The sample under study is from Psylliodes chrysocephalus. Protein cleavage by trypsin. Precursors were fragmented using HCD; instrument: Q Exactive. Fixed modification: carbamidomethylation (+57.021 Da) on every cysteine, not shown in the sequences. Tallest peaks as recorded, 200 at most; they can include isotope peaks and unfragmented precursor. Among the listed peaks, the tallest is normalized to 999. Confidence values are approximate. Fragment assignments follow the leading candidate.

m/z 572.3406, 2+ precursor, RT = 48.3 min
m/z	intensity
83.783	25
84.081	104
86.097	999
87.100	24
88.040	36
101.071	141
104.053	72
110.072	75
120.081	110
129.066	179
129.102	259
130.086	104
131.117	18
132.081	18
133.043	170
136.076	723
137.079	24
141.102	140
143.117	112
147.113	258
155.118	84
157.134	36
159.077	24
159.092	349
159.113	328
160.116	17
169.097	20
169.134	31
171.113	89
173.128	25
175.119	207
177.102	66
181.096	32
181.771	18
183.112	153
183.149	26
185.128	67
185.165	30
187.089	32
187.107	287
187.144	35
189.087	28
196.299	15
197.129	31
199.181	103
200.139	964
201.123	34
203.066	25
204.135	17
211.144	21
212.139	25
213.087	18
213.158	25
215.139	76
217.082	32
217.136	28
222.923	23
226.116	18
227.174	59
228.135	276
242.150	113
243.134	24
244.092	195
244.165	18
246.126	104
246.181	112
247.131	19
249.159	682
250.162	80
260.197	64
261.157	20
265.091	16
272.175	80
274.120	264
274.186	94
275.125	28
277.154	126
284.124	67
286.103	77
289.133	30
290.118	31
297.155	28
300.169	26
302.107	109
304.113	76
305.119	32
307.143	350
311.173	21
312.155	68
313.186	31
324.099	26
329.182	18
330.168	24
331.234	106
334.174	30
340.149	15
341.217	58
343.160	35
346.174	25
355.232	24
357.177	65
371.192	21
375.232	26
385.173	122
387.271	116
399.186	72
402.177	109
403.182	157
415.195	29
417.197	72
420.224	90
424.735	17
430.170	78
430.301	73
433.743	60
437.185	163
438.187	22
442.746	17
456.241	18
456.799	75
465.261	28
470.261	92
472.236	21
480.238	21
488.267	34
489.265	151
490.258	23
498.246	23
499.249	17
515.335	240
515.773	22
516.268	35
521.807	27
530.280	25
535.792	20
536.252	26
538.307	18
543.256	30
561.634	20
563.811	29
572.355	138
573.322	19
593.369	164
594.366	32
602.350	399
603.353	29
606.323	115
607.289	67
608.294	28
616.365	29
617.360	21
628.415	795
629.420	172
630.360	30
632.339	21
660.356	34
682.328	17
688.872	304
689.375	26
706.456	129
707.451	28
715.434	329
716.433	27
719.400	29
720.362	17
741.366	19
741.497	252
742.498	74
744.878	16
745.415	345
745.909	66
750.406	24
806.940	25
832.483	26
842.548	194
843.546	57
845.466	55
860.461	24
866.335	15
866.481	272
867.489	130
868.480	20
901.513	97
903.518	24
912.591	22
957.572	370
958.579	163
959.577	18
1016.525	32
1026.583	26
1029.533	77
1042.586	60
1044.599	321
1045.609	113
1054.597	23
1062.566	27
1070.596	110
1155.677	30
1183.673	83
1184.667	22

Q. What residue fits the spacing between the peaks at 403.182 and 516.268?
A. The gap equals 113.086 and corresponds to leucine or isoleucine (L/I), which has a residue mass of 113.084.

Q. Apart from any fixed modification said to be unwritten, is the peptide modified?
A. None.

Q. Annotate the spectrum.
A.
- 86.097: immonium L/I
- 87.100: immonium L/I M+1
- 88.040: immonium D
- 101.071: immonium Q
- 159.113: a2
- 160.116: a2 M+1
- 169.097: b2-H2O
- 175.119: y1
- 187.107: b2
- 274.186: y2
- 284.124: b3-H2O
- 286.103: internal-SDT-H2O
- 304.113: internal-SDT
- 305.119: internal-SDT M+1
- 312.155: internal-DTI-H2O
- 330.168: internal-DTI
- 341.217: internal-QIV
- 355.232: internal-ILQ
- 385.173: b4-H2O
- 387.271: y3
- 403.182: b4
- 417.197: internal-SDTI
- 488.267: a5
- 515.335: y4
- 516.268: b5
- 628.415: y5
- 629.420: y5 M+1
- 741.497: y6
- 742.498: y6 M+1
- 842.548: y7
- 843.546: y7 M+1
- 957.572: y8
- 958.579: y8 M+1
- 959.577: y8 M+2
- 1026.583: y9-H2O
- 1044.599: y9
- 1045.609: y9 M+1

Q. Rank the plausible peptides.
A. VSDTILQIVR
ID confidence: 99%
Probably mixed in: GADWIINEVK (2+), giving b2 129.066, y1 147.113, b3 244.092, y2 246.181, b4 430.170, y4 489.265, b5 543.256, y5 602.350, y6 715.434, y7 901.513